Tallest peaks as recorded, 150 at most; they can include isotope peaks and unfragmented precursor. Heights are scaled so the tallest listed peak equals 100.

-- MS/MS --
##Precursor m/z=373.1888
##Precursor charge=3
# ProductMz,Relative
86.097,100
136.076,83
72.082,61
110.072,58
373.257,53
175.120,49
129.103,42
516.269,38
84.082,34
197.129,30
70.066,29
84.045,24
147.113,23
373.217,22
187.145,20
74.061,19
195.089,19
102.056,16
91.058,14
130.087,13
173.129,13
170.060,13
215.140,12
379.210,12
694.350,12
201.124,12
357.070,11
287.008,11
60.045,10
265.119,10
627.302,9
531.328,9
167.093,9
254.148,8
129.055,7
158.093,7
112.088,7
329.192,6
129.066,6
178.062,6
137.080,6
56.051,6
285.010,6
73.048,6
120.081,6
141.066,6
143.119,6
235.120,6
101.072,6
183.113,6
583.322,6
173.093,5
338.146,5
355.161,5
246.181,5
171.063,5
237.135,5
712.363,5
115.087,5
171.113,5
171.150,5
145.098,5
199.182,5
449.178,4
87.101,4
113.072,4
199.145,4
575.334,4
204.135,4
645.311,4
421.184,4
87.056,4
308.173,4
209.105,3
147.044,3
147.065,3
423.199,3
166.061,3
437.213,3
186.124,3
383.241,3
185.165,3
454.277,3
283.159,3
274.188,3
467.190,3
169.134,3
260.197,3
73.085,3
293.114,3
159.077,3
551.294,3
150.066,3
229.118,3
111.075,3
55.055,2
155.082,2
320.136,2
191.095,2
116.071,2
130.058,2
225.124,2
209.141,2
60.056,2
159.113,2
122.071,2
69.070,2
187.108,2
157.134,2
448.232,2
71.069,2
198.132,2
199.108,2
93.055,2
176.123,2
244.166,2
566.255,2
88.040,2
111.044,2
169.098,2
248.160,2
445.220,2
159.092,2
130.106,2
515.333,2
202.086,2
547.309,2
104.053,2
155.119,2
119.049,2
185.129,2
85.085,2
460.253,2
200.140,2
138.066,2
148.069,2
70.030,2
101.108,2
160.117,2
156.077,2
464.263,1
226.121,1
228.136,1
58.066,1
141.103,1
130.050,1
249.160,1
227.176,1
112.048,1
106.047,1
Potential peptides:
#1 ELYEEAHVK | 0.99
Modifications: none
Molecular formula: C50H76N12O17
Calculated mass: 1116.5451 Da
Bonds covered: 6 of 8
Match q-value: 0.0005
Protein match: ADP-ribose pyrophosphatase (nudF2, A0ABY3ZEH9)
Marked peaks:
72.08	immonium V
73.09	immonium V isotope
74.06	y1 2+
84.05	immonium E-H2O
84.08	immonium K-NH3
85.09	immonium K-NH3 isotope
86.10	immonium L/I
87.10	immonium L/I isotope
101.11	immonium K
102.06	a1
110.07	immonium H
111.08	immonium H isotope
129.10	y1-H2O
130.09	y1-NH3
136.08	immonium Y
137.08	immonium Y isotope
147.11	y1
215.14	a2
225.12	b2-H2O
246.18	y2
283.16	y5-H2O 2+
308.17	internal-AHV
320.14	internal-EAH-H2O
338.15	internal-EAH
383.24	y3
437.21	internal-EAHV
454.28	y4
467.19	internal-EEAH
583.32	y5
694.35	y6-H2O
712.36	y6

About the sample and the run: Sample origin: Streptomyces rimosus subsp. rimosus. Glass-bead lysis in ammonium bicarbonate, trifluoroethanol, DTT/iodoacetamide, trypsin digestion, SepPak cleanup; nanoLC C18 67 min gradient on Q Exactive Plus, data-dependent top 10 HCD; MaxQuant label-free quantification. The sample: material: cells. Digest: trypsin. Peaks come from MaxQuant's processed lists, in which most multiply charged fragments are given as 1+.